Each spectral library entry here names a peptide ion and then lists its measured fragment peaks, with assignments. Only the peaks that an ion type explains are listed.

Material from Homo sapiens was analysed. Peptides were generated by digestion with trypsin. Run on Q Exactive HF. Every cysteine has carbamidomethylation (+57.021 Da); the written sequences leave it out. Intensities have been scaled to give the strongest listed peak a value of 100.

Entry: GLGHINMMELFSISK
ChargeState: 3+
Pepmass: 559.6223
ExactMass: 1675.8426
      m/z intensità assegnazione
=============================
  102.056      14.7    imm. E
  104.053      91.4    imm. M
  110.072      16.2    imm. H
  120.081      59.6    imm. F
  129.102      39.5    y1-H2O
  143.118      12.3        a2
  147.112      14.7        y1
  216.134      18.6    y2-H2O
  234.144     100.0        y2
  261.089      13.4   int. ME
  337.199      12.1        a4
  347.224      15.0        y3
  365.193      17.3        b4
  434.260      47.8        y4
  478.276      11.2        b5
  581.324      68.6        y5
  592.318      20.1        b6
  694.409      60.9        y6
  723.350      53.2        b7
  823.453      39.3        y7
  983.442      16.6        b9
Confidence: high